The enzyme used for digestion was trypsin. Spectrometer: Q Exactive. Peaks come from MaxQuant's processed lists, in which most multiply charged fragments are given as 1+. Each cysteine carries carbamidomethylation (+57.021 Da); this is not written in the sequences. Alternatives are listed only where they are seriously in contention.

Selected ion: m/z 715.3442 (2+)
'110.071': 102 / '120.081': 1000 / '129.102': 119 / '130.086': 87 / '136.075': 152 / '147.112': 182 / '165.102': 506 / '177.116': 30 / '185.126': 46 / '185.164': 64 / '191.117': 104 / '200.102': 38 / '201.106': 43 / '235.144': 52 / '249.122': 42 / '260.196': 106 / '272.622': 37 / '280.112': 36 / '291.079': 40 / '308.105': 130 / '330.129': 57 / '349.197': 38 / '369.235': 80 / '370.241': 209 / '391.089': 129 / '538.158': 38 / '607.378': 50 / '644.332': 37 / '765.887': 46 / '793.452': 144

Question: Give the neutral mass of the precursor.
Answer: 1428.674 Da, which is the difference m/z − 1.00728 multiplied by 2.

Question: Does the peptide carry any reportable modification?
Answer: No modifications to list.

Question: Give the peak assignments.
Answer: 147.112 y1 +K, 260.196 y2 +I, 607.378 y5 +TFV, 793.452 y6 +W, 308.105 b2 +FC, 538.158 b4 +DD, 129.102 y1-H2O, 130.086 y1-NH3, 280.112 a2, 249.122 TF internal, 330.129 DDV internal, 391.089 CDD internal, 120.081 immonium F

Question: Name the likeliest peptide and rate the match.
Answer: FCDDVWTFVIK 99%

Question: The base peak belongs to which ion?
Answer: The ion immonium F gives the peak at m/z 120.081; it corresponds to the immonium ion of phenylalanine.

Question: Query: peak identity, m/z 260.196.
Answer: The annotation at m/z 260.196 is y2, which stands for the last 2 residues (IK), charge 1+.